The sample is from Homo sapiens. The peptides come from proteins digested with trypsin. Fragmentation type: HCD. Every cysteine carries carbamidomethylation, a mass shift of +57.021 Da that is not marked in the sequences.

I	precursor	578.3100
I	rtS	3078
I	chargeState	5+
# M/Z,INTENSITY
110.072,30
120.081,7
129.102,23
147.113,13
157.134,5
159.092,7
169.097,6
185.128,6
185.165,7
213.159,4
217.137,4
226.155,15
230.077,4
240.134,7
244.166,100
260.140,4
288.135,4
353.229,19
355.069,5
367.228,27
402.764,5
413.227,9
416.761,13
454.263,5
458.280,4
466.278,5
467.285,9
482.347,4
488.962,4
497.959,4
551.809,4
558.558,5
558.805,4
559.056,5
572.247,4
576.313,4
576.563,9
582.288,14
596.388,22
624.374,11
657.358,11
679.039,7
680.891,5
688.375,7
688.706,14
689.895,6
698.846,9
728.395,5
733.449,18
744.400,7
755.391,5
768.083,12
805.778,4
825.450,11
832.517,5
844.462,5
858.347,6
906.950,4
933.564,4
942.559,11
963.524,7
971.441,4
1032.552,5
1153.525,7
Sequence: VRILNHVTWKMITEFGHPAAINDPK, probability 90%
Mods: none | Explained intensity: 78% | Observed mass: 2886.514 Da | Stretches of unproven order: V1-L4, W9-K10, T13-G16, N22-D23
Marked peaks: 147.113 (y1 +K) | 244.166 (y2 +P) | 657.358 (y6) | 728.395 (y7 +A) | 825.450 (y8 +P) | 413.227 (y8(2+)) | 698.846 (y13(2+)) | 755.391 (y14(2+) +I) | 482.347 (b4) | 596.388 (b5 +N) | 733.449 (b6 +H) | 367.228 (b6(2+)) | 832.517 (b7 +V) | 416.761 (b7(2+)) | 933.564 (b8 +T) | 467.285 (b8(2+)) | 624.374 (b10(2+) +WK) | 689.895 (b11(2+) +M) | 497.959 (b12(3+) +I) | 963.524 (b16(2+)) | 688.375 (b17(3+) +H) | 744.400 (b19(3+) +PA) | 768.083 (b20(3+) +A) | 805.778 (b21(3+) +I) | 129.102 (y1-H2O) | 226.155 (y2-H2O) | 120.081 (b2-NH3(2+)) | 458.280 (b8-H2O(2+)) | 551.809 (b9-NH3(2+)) | 680.891 (b11-H2O(2+)) | 157.134 (int. AI-CO) | 169.097 (int. PA) | 185.128 (int. AI) | 230.077 (int. ND) | 240.134 (int. PAA) | 260.140 (int. TW-CO) | 288.135 (int. TW) | 582.288 (int. PAAIND) | 110.072 (imm. H) | 159.092 (imm. W) | 688.706 (b17(3+) M+1)